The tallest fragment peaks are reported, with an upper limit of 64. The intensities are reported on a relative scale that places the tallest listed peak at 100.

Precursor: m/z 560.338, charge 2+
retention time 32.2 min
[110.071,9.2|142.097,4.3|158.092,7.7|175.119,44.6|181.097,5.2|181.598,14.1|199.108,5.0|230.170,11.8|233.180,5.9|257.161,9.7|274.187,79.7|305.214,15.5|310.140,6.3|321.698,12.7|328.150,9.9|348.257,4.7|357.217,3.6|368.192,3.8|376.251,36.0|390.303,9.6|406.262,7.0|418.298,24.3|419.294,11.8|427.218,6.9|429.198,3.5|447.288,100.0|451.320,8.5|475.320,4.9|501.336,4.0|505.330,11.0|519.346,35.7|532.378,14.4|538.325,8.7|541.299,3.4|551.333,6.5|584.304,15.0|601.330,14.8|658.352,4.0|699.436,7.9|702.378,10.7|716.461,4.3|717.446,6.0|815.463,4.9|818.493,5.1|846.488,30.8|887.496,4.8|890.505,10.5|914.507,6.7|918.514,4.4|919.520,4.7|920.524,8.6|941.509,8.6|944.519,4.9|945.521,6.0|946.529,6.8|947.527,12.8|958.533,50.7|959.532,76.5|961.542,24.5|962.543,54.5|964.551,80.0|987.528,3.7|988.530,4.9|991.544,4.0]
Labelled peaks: {"274.187": "y2", "175.119": "y1", "519.346": "b2", "846.488": "b5", "418.298": "b1", "305.214": "whole tag", "584.304": "y5-NH3", "601.330": "y5", "702.378": "y6", "328.150": "int PTE", "257.161": "y2-NH3", "390.303": "a1", "699.436": "b4-H2O", "158.092": "y1-NH3", "427.218": "int PTEV", "551.333": "parent-H2O^2+", "310.140": "int PTE-H2O", "717.446": "b4", "818.493": "a5", "501.336": "b2-H2O", "429.198": "int TPTE"}
Ranking: {"(tmtpro)-LTPTEVR": "secure, 99%"}
Chemical formula: C43[13C]7H87N11[15N]2O15; Theoretical neutral mass: 1118.6620 Da; Cleavages seen: 5 of 6; Organism: Mus musculus; Observed mass: 1118.661 Da

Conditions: The sample was taken from Mus musculus. Conditions of this sample: material: liver; mixed channels: liver from 8 mouse strains (129S1/SvImJ, A/J, C57BL/6J, CAST/EiJ, NOD/ShiLtJ, NZO/HlLtJ, PWK/PhJ, WSB/EiJ). Digestion enzyme: trypsin. Instrument = Orbitrap Eclipse; fragmentation = HCD.